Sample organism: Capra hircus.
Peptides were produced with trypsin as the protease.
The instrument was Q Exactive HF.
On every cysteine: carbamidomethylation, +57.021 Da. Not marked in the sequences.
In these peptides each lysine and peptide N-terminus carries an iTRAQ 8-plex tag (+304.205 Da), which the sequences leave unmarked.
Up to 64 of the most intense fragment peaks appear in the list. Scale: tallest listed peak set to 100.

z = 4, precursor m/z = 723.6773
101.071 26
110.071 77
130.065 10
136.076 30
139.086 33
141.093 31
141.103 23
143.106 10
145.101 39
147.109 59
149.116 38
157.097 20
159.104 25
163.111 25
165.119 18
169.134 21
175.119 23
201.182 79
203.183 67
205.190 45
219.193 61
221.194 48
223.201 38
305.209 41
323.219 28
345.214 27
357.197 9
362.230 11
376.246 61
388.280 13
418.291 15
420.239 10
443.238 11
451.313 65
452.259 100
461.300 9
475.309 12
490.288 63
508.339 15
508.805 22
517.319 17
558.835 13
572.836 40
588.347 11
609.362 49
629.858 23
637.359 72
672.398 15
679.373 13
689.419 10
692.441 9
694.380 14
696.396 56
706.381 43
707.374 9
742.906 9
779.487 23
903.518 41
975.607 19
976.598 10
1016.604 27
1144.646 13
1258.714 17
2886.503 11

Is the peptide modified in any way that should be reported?
Modifications to report: none.

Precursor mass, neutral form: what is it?
2890.680 Da, found by subtracting 1.00728 from the m/z and multiplying the difference by 4.

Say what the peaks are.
{"y1 +K": 451.313, "y5": 779.487, "y7 +PV": 975.607, "b3 +RLD": 689.419, "b3++": 345.214, "b5 +VD": 903.518, "b5++": 452.259, "b6 +L": 1016.604, "b6++": 508.805, "b7 +Q": 1144.646, "b7++": 572.836, "b8 +N": 1258.714, "b8++": 629.858, "b10++ +PE": 742.906, "b3-NH3": 672.398, "Imm-Q": 101.071, "tag ion": 305.209}

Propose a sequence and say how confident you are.
1. RLDVDLQNPEKPVSGAIK - very strong, 99%

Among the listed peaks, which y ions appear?
y1, y5 and y7.

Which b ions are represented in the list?
b3, b5, b6, b7, b8 and b10.

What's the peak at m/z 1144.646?
At m/z 1144.646: b7, corresponding to the first 7 residues (RLDVDLQ), charge 1+.

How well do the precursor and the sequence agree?
The calculated m/z equals 723.6825; accordingly, the error equals -7.2 ppm.